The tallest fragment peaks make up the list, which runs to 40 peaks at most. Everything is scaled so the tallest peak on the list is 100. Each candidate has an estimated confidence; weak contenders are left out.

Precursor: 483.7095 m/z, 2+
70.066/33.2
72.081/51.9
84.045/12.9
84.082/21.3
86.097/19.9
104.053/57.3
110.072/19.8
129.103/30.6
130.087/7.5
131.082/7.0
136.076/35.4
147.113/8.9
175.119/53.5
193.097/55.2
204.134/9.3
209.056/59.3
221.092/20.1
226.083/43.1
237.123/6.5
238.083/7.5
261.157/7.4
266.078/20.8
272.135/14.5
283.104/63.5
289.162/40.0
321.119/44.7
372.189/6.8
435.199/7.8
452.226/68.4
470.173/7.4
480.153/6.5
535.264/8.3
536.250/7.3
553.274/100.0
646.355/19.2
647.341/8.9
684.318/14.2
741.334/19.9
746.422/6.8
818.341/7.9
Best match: [-17.0265]-QNGMTYNR (0.99)
Chemical formula: C39H59N13O14S; Calculated mass: 965.4025 Da; Share of listed intensity explained: 60%; Bond coverage: 6 of 7; From protein: Large ribosomal subunit protein bL20 (rplT, A0ABY6I2H7); Protein positions: 71-78; Observed mass: 965.404 Da; Residues whose order the peaks leave open: Q1-N2
Ions assigned:
  84.045 a1
  104.053 imm M
  136.076 imm Y
  175.119 y1
  209.056 b2-NH3
  226.083 b2
  266.078 b3-NH3
  272.135 y2-NH3
  283.104 b3
  289.162 y2
  435.199 y3-NH3
  452.226 y3
  535.264 y4-H2O
  536.250 y4-NH3
  553.274 y4
  684.318 y5
  741.334 y6

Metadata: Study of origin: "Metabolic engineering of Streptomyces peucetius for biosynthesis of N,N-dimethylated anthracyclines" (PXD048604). Organism: Streptomyces peucetius subsp. caesius. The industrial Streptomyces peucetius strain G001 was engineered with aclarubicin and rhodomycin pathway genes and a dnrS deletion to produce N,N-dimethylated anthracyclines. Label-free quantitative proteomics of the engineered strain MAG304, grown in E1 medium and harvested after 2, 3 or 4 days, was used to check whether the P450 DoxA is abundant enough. The digestion used trypsin. Spectra were acquired by HCD fragmentation; the instrument was Q Exactive HF.